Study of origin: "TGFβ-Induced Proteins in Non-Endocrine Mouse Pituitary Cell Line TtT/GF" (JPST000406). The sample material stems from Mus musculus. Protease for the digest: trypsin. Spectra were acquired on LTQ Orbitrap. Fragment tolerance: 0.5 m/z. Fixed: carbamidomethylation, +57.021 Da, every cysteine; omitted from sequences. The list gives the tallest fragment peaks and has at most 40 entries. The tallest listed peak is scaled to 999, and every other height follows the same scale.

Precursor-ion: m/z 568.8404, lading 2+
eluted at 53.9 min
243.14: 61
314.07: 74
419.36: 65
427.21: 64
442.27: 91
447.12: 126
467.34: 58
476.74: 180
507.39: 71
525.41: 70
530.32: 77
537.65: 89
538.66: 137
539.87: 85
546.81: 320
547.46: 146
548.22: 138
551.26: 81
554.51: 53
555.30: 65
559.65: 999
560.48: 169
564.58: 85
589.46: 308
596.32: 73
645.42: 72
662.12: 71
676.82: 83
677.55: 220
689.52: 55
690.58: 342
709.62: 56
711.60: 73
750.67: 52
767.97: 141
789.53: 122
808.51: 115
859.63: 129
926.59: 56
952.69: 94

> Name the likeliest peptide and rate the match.
LAYVTPTIPR[Label:13C(6)]
Confidence: 0.99
Lower-ranked matches: none found

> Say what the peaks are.
mz,ion
559.65,prec-H2O^2+
690.58,y6
589.46,y5
476.74,y8^2+
859.63,b8
447.12,b4
789.53,y7
952.69,y8
530.32,b5-H2O
645.42,b6
419.36,a4